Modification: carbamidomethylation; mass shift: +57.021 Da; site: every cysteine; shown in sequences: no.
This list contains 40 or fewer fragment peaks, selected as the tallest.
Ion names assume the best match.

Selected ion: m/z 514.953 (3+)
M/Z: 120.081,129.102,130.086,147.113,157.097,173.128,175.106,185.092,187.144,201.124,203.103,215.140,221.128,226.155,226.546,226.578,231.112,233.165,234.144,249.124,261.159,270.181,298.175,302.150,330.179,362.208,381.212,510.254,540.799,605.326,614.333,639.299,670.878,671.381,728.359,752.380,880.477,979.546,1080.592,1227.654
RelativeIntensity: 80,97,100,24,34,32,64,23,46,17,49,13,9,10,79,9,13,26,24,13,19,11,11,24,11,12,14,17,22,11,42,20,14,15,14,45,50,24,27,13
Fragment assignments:
- y1, 147.113
- y2, 234.144
- y3, 381.212
- y4, 510.254
- y5, 639.299
- y6, 752.380
- y7, 880.477
- y8, 979.546
- y9, 1080.592
- y9²⁺, 540.799
- y10, 1227.654
- y10²⁺, 614.333
- y11²⁺, 670.878
- b2, 203.103
- y1-H2O, 129.102
- y1-NH3, 130.086
- y10-H2O²⁺, 605.326
- b2-H2O, 185.092
- b3-H2O, 298.175
- a2, 175.106
- int TV-CO, 173.128
- int TI-CO, 187.144
- int TV, 201.124
- int TI, 215.140
- int FT-CO, 221.128
- int FT-H2O, 231.112
- int IF-CO, 233.165
- int FT, 249.124
- int IF, 261.159
- int TIF, 362.208
- imm(F), 120.081
- y11²⁺ M+1, 671.381
Call: TTIFTVKLEEFSK
P(correct): 99%
Formula: C72H115N15O22
Calculated mass: 1541.8341 Da
Explained intensity: 84%
Cleavages seen: 11 of 12
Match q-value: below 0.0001
Protein: Endoribonuclease L-PSP, putative (Ferpe_0215, H9UA23)
Position in protein: 74-86
Residues the ladder does not order: none

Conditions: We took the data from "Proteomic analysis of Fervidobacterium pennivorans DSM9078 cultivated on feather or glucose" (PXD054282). The origin of the sample is Fervidobacterium pennivorans DSM 9078. Sample conditions: strain: DSM 9078; genome: CP003260. Digestion enzyme: trypsin. Acquisition was done on Orbitrap Exploris 480.